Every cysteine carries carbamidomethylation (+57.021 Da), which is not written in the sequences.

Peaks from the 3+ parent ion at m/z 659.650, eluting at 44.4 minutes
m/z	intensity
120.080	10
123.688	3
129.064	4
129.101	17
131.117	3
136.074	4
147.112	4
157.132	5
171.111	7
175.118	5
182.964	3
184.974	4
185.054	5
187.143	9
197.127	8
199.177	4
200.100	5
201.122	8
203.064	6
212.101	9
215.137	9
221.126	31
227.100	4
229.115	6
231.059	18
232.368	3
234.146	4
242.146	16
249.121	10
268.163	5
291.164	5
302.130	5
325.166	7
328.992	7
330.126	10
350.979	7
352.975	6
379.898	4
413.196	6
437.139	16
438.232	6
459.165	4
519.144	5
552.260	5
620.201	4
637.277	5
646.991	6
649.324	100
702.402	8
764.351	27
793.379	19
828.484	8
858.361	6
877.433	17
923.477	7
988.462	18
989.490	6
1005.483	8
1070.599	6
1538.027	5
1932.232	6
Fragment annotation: y1 (147.11); y2 (234.15); y3 (291.16); y4 (438.23); y6 (649.32); y6++ (325.17); y7 (764.35); y8 (877.43); y9 (1005.48); b2 (231.06); b3 (330.13); y1-H2O (129.10); y9-NH3 (988.46); a2 (203.06); a3 (302.13); int(VA) (171.11); int(AQ) (200.10); int(DL-CO) (201.12); int(PN) (212.10); int(DL) (229.12); int(LQ) (242.15); F immonium (120.08)
Possible peptides: {"DDVAQTDLLQIDPNFGSK picked at isotope +1": "tentative, 60%", "DDVAQ(+0.98)TDLLQIDPNFGSK": "doubtful, 30%"}
Taxon: Homo sapiens | Observed mass: 1975.928 Da (M+1 peak)

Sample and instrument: Material from Homo sapiens was analysed. The sample was digested using trypsin. MS2 fragmentation method: HCD.